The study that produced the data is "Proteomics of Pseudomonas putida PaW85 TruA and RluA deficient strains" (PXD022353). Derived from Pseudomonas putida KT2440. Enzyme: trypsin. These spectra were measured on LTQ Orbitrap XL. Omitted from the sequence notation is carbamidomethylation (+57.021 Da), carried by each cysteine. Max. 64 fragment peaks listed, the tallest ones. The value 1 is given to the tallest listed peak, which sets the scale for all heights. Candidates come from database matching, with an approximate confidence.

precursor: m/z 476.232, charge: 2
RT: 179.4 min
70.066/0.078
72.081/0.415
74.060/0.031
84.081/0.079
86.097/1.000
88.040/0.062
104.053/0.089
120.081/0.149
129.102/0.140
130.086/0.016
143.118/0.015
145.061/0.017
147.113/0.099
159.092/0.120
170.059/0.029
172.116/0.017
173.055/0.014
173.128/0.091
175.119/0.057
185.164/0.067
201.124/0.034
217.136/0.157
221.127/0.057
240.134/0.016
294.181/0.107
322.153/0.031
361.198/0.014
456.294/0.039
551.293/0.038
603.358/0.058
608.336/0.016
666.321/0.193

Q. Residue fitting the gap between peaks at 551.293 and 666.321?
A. The residue matching the gap of 115.028 is aspartate (D), residue mass 115.027.

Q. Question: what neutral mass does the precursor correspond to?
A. In daltons, 950.449, from (m/z − 1.00728) × 2.

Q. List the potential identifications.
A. DGLDAWFK
Match probability: 99%
Competing matches: n/a

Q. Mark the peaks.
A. 84.081: imm(K-NH3) | 86.097: imm(L/I) | 88.040: a1 | 120.081: imm(F) | 129.102: y1-H2O | 130.086: y1-NH3 | 145.061: a2 | 147.113: y1 | 159.092: imm(W) | 173.055: b2 | 294.181: y2 | 551.293: y4 | 666.321: y5

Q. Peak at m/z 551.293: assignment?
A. For m/z 551.293, the assignment is y4: the last 4 residues (AWFK), charge 1+.

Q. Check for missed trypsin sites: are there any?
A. Zero.